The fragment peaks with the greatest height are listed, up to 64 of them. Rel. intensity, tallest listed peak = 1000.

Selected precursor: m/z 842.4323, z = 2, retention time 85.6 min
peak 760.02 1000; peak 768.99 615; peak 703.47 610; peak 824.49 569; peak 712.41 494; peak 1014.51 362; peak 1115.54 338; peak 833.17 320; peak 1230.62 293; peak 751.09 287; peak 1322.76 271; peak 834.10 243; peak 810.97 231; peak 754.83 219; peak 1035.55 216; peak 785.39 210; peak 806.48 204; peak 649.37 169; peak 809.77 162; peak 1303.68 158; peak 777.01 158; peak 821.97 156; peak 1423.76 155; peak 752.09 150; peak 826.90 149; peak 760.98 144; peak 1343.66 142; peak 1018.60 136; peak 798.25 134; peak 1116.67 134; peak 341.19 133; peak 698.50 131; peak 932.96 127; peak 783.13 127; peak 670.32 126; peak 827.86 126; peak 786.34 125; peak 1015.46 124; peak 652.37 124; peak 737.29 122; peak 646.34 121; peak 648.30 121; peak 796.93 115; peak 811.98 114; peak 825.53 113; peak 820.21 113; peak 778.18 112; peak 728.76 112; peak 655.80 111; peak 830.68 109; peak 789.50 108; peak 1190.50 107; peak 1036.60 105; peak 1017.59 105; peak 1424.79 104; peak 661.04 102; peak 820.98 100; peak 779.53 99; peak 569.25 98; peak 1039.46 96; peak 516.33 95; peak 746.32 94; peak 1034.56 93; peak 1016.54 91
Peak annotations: y9 (1014.51), y10 (1115.54), y11 (1230.62), y12 (1343.66), b3 (341.19), b5 (569.25), b6 (670.32), b8 (824.49), b12 (1322.76), b13 (1423.76), b13++ (712.41), b14++ (768.99), b6-H2O (652.37), b8-H2O (806.48), p-H2O++ (833.17), b8 13C (825.53), y9 13C (1015.46), y10 13C (1116.67), b13 13C (1424.79)
Plausible peptides:
* INIIDTPGHVDFTIE (99%)
Calculated mass: 1682.8516 Da
Precursor error: -0.9 ppm
Intensity explained: 39%
Backbone bonds with an ion: 8 of 14
From protein: Elongation factor G (fusA, P0A6N0)
Location: 84-98
Protein's organism: Escherichia coli
Observed mass: 1682.850 Da
Order not shown by the fragments: I1-I3, P7-G8, H9-F12

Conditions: The sample derives from Escherichia coli. Enzymatic digestion was performed using trypsin. The technique used to fragment the peptides was CID. Fragment tolerance: 0.5 m/z.